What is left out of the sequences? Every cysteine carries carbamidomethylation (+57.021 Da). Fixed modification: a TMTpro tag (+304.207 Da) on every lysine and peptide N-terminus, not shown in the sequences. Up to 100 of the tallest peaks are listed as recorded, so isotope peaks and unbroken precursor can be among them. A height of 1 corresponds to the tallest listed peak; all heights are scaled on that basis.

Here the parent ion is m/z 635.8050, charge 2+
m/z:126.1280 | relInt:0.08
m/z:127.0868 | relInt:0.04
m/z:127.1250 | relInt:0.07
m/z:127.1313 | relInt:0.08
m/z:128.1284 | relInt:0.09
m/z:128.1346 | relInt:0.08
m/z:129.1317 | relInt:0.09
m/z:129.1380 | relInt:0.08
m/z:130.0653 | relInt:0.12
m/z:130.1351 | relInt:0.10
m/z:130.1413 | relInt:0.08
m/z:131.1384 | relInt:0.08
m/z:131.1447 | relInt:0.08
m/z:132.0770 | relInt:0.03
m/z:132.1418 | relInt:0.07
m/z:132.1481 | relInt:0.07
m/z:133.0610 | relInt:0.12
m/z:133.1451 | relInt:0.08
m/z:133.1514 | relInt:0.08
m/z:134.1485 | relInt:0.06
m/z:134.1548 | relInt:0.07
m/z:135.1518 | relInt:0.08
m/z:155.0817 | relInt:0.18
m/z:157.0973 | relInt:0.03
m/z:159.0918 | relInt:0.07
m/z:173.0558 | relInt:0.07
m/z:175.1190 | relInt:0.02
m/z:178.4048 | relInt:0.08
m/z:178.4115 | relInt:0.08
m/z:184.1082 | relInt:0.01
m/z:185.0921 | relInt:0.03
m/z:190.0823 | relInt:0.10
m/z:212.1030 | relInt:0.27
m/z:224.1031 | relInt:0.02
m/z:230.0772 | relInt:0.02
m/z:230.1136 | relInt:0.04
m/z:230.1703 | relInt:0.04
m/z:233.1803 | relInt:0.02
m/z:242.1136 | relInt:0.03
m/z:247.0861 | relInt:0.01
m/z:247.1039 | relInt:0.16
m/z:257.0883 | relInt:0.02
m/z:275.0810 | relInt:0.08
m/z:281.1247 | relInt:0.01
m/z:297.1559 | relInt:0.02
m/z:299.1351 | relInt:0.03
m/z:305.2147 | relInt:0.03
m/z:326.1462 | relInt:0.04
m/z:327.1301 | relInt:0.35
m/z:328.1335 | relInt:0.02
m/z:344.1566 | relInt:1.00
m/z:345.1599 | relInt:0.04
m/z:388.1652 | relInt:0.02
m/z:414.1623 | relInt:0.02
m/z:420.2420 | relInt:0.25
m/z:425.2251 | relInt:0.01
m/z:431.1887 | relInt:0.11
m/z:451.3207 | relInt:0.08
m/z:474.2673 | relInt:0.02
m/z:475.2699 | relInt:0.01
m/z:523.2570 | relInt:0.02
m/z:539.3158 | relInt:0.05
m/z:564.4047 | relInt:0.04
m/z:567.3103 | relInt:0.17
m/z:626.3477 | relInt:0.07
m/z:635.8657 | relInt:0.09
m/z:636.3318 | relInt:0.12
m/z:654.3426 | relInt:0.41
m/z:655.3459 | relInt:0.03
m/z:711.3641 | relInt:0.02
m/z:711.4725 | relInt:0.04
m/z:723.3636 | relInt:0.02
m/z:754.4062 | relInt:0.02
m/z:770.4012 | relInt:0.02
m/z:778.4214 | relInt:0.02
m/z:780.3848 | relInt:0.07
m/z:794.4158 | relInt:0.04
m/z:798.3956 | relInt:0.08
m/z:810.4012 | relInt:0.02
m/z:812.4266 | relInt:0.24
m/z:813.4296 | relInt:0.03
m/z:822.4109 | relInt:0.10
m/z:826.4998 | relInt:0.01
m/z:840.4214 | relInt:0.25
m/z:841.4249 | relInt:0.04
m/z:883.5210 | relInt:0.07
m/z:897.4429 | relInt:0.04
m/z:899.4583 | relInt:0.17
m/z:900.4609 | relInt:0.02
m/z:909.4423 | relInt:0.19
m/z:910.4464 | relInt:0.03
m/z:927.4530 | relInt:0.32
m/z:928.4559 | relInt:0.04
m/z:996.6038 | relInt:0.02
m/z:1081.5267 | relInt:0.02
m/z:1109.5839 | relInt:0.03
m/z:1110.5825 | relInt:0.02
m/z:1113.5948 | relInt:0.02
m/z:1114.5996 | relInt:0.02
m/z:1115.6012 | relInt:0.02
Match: DFSWSPGGN
Certainty: confident
Precursor mass error: +0.3 ppm | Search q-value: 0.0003 | Protein's organism: Homo sapiens | Measured neutral mass: 1269.595 Da
Peak annotations:
reporter: 126.1280
PG-CO internal: 127.0868
reporter: 127.1250
reporter: 127.1313
reporter: 128.1284
reporter: 128.1346
reporter: 129.1317
reporter: 129.1380
reporter: 130.1351
reporter: 130.1413
reporter: 131.1384
reporter: 131.1447
reporter: 132.1418
reporter: 132.1481
reporter: 133.1451
reporter: 133.1514
reporter: 134.1485
reporter: 134.1548
reporter: 135.1518
PG internal: 155.0817
SP-CO internal: 157.0973
imm(W): 159.0918
y2-NH3: 173.0558
SP internal: 185.0921
y2: 190.0823
PGG internal: 212.1030
SPG-H2O internal: 224.1031
y3-NH3: 230.0772
SPG internal: 242.1136
y3: 247.1039
SPGG internal: 299.1351
whole tag: 305.2147
y4-H2O: 326.1462
y4-NH3: 327.1301
y4-NH3 M+1: 328.1335
y4: 344.1566
y4 M+1: 345.1599
y5-NH3: 414.1623
b1: 420.2420
y5: 431.1887
a2: 539.3158
b2: 567.3103
a3: 626.3477
b3: 654.3426
b3 M+1: 655.3459
a4: 812.4266
a4 M+1: 813.4296
b4-H2O: 822.4109
b4: 840.4214
b4 M+1: 841.4249
a5: 899.4583
a5 M+1: 900.4609
b5-H2O: 909.4423
b5-H2O M+1: 910.4464
b5: 927.4530
b5 M+1: 928.4559
b7: 1081.5267

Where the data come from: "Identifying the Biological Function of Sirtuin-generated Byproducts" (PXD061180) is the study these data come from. The analysed material came from Homo sapiens. Recorded for this sample: strain: HCT116; material: cell lysate; extract: soluble fraction after 48-58 °C heat gradient; multiplexed treatments: water control, O-acetyl-ADP-ribose, ADP-ribose, nicotinamide, NAD, AMP (1 mM each). Digestion of the proteins employed trypsin. Which instrument and fragmentation? Orbitrap Fusion Lumos and HCD.